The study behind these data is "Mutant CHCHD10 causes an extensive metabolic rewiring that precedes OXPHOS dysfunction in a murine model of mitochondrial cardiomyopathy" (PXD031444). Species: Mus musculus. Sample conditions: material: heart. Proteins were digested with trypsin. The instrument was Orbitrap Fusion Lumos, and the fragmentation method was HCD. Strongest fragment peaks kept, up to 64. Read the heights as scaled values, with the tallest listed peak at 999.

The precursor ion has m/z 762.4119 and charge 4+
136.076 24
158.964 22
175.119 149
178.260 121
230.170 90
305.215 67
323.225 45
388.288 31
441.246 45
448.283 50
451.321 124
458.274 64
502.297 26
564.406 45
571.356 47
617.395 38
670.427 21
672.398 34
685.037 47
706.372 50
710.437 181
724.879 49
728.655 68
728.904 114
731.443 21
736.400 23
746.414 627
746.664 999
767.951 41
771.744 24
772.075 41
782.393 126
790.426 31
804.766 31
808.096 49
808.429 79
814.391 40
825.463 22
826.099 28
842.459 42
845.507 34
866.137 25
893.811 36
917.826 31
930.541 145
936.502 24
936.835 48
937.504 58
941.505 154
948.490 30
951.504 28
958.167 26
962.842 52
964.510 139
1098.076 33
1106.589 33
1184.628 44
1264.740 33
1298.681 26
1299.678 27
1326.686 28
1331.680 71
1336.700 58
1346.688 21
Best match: [TMTpro]-M[Oxidation]NLGVGAYRDDN[Deamidated]GK[TMTpro]PYVLPSVR (0.98)
PTMs: a TMTpro tag on the N-terminus, oxidation on M1, deamidation on N12 and a TMTpro tag on K14
Chemical formula: C122[13C]14H218N32[15N]4O40S
Theoretical neutral mass: 3045.6203 Da
Mass error: -0.6 ppm
Explained intensity: 55%
Bonds covered: 11 of 21
Source protein: Aspartate aminotransferase, mitochondrial (Got2, P05202)
Protein positions: 60-81
Observed mass: 3045.618 Da
Residues whose order the peaks leave open: M1-L3, G6-D10, G13-K14, P15-Y16, P19-V21
Peak identities:
m/z 136.076: immonium Y
m/z 175.119: y(1)
m/z 305.215: cleaved tag
m/z 441.246: y(4)-NH3
m/z 458.274: y(4)
m/z 502.297: b(2)-CH4SO
m/z 571.356: y(5)
m/z 670.427: y(6)
m/z 672.398: b(4)-CH4SO
m/z 706.372: b(14)+++
m/z 710.437: y(10)++
m/z 736.400: b(4)
m/z 746.414: prec-CH4SO++++
m/z 746.664: prec-CH4SO++++ 13C
m/z 767.951: y(11)++
m/z 814.391: b(12)++
m/z 825.463: y(12)++
m/z 826.099: b(17)+++
m/z 930.541: y(8)
m/z 1098.076: y(17)-NH3++
m/z 1106.589: y(17)++
m/z 1184.628: y(19)++